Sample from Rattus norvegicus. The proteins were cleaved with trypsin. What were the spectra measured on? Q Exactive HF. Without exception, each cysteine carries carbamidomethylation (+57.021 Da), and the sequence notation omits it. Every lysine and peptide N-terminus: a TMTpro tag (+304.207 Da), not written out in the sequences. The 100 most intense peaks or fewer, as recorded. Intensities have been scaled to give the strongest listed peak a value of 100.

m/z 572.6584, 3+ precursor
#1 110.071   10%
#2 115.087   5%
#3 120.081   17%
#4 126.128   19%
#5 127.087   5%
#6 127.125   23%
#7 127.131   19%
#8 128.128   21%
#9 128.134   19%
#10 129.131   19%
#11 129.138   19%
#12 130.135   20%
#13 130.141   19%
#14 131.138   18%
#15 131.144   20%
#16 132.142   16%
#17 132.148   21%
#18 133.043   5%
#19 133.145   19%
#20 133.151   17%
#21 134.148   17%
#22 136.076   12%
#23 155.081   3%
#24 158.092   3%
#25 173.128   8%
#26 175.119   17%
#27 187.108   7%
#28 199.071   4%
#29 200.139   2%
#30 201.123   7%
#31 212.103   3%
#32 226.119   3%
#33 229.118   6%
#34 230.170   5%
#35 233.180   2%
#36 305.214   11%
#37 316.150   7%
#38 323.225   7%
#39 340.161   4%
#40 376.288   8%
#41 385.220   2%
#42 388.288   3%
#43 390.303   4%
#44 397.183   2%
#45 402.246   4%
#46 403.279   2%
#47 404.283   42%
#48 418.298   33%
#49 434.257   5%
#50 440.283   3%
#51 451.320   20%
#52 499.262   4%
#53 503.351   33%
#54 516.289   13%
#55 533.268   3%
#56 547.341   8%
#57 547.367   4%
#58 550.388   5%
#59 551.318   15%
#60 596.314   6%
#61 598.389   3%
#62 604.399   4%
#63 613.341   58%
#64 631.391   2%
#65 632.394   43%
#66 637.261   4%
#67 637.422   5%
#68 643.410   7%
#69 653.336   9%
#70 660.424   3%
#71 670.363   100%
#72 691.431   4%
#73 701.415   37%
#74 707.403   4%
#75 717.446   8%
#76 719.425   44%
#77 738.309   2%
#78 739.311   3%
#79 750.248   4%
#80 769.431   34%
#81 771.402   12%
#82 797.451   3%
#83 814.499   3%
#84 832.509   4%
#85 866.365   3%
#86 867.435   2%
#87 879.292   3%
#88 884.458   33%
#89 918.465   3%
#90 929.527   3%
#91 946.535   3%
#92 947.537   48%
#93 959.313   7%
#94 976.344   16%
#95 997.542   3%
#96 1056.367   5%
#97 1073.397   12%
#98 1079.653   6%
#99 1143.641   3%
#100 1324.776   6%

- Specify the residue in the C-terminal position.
  Arginine (R).

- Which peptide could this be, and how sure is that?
  VVESLDVGPNQVR (99%)

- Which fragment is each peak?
  y1 (175.119); y3 (402.246); y4 (516.289); y5 (613.341); y6 (670.363); y7 (769.431); y7^2+ (385.220); y8 (884.458); y9 (997.542); b1 (404.283); b2 (503.351); b3 (632.394); b4 (719.425); b5 (832.509); b6 (947.537); y1-NH3 (158.092); y4-NH3 (499.262); y5-NH3 (596.314); y6-NH3 (653.336); y8-NH3 (867.435); b4-H2O (701.415); b5-H2O (814.499); b6-H2O (929.527); a1 (376.288); a3 (604.399); a4 (691.431); internal-GP-CO (127.087); internal-GP (155.081); internal-SL-CO (173.128); internal-SL (201.123); internal-PN (212.103); internal-VE (229.118); internal-VES (316.150); internal-PNQ (340.161); internal-GPNQ (397.183); cleaved tag (305.214); reporter ion (126.128); reporter ion (127.125); reporter ion (127.131); reporter ion (128.128); reporter ion (128.134); reporter ion (129.131); reporter ion (129.138); reporter ion (130.135); reporter ion (130.141); reporter ion (131.138); reporter ion (131.144); reporter ion (132.142); reporter ion (132.148); reporter ion (133.145); reporter ion (133.151); reporter ion (134.148)